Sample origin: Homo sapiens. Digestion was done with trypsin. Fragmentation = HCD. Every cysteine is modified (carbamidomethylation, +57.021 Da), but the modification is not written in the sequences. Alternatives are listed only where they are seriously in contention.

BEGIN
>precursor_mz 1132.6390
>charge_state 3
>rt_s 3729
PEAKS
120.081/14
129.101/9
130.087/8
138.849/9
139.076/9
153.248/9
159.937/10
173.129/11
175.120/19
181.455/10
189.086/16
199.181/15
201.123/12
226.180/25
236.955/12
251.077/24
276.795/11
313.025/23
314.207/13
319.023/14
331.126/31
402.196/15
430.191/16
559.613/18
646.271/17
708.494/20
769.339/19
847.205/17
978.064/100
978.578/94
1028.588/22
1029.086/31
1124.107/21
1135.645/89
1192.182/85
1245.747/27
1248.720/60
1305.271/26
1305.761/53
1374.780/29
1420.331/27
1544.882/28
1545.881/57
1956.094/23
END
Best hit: SENVQDLLLLDVTPLSLGIETAGGVMTVLIKR via the M+1 peak
Estimated confidence: 90%
Other candidates: -
Formula: C150H260N38O48S
Monoisotopic mass: 3393.8793 Da
Share of listed intensity explained: 59%
Bonds covered: 12 of 31
Measured neutral mass: 3394.895 Da (M+1 peak)
Residues whose order the peaks leave open: S1-N3, Q5-L7, D11-V12, P14-L17, G18-I19, T21-K31
Peak assignments:
  173.129 VT-CO internal
  175.120 y1
  189.086 a2
  201.123 VT internal
  314.207 LSL internal
  331.126 b3
  402.196 a4
  430.191 b4
  769.339 b7-NH3
  978.064 y19^2
  1028.588 y20^2
  1029.086 y20^2 13C
  1135.645 y22^2
  1192.182 y23^2
  1245.747 y12
  1248.720 y24^2
  1305.271 y25^2
  1374.780 y13
  1544.882 y15
  1545.881 y15 13C